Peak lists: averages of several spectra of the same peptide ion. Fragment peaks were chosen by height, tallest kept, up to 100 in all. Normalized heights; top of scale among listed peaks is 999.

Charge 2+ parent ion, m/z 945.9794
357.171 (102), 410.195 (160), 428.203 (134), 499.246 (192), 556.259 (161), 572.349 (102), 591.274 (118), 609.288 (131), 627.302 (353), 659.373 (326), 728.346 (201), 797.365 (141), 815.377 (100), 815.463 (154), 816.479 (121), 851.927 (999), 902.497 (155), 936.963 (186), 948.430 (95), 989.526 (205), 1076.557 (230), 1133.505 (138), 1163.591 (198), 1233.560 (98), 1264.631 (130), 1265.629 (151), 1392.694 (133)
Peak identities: 572.349 (y(6)), 659.373 (y(7) +S), 815.463 (y(9) +GV), 902.497 (y(10) +S), 989.526 (y(11) +S), 1076.557 (y(12) +S), 1163.591 (y(13) +S), 1264.631 (y(14) +T), 1392.694 (y(16) +GA), 851.927 (y(20)^2+), 357.171 (b(4)), 428.203 (b(5) +A), 499.246 (b(6) +A), 556.259 (b(7) +G), 627.302 (b(8) +A), 728.346 (b(9) +T), 815.377 (b(10) +S), 1133.505 (b(14)), 410.195 (b(5)-H2O), 609.288 (b(8)-H2O), 797.365 (b(10)-H2O), 936.963 (prec-H2O^2+), 816.479 (y(9) iso1), 1265.629 (y(14) iso1)
Hits:
1. STPAAAGATSSSSGVSGAVIGR	99%
Modified residues: none
Formula: C76H131N25O31
Theoretical neutral mass: 1889.9443 Da
Matched intensity: 94%
Cleavages seen: 14 of 21

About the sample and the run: Source organism: Zea mays. The experiment used CID for fragmentation.